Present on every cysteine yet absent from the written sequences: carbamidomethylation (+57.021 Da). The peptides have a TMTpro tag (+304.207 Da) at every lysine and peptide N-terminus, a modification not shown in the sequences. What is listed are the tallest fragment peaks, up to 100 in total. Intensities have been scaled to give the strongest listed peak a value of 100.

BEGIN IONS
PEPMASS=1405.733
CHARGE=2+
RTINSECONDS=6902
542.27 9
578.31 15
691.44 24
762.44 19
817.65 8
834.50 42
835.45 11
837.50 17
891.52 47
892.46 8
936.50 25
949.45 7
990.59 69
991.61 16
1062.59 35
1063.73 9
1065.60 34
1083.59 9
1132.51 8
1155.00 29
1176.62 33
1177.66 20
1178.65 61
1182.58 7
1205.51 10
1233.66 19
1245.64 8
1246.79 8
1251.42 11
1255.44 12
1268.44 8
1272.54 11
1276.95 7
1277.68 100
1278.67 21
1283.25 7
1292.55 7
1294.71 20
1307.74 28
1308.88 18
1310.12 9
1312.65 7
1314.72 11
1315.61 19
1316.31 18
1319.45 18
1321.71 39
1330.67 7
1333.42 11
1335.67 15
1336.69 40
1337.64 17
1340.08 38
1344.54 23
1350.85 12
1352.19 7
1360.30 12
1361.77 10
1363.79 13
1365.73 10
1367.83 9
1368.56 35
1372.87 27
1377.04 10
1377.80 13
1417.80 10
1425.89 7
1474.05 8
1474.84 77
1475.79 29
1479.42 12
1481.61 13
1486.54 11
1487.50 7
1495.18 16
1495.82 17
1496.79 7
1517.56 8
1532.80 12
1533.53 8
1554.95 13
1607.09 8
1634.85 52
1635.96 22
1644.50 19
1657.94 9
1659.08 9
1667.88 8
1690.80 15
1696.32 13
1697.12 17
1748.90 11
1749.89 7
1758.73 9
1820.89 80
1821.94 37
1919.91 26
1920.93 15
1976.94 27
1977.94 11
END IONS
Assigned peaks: 834.50 = y7, 949.45 = y8 +D, 1062.59 = y9 +L, 1177.66 = y10 +D, 1278.67 = y11 +T, 1377.80 = y12 +V, 1474.84 = y13 +P, 1634.85 = y14 +C, 1820.89 = y15 +W, 1919.91 = y16 +V, 578.31 = b2 +CL, 691.44 = b3 +I, 762.44 = b4 +A, 891.52 = b5 +E, 990.59 = b6 +V, 1176.62 = b7 +W, 1336.69 = b8 +C, 1532.80 = b10 +PV, 1748.90 = b12 +TD, 1976.94 = b14 +LD, 835.45 = y7 iso1, 892.46 = b5 iso1, 991.61 = b6 iso1, 1063.73 = y9 iso1, 1337.64 = b8 iso1, 1475.79 = y13 iso1, 1635.96 = y14 iso1, 1749.89 = b12 iso1, 1821.94 = y15 iso1, 1920.93 = y16 iso1, 1977.94 = b14 iso1
Hits: {"CLIAEVWCPVTDLDSIQFALR": 0.99}
Modifications: only the fixed ones
Molecular formula: C120[13C]7H201N29[15N]2O36S2
Explained intensity: 44%
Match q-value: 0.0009
Protein match: V-type proton ATPase 116 kDa subunit a 1 (ATP6V0A1, Q93050)
Observed mass: 2809.451 Da

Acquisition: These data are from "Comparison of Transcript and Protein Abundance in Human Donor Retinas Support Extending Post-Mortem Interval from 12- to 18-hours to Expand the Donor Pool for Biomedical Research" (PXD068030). The sample is from Homo sapiens. Sample details: material: retina (macular punch inferior to fovea); mixed in multiplex: post-mortem interval 12 h and 18 h, 7 donors; fraction: high pH fraction 31% acetonitrile. Digested with trypsin. Spectra were recorded on Orbitrap Eclipse using CID fragmentation. Fragments were measured at unit resolution, so match them within 0.5 m/z.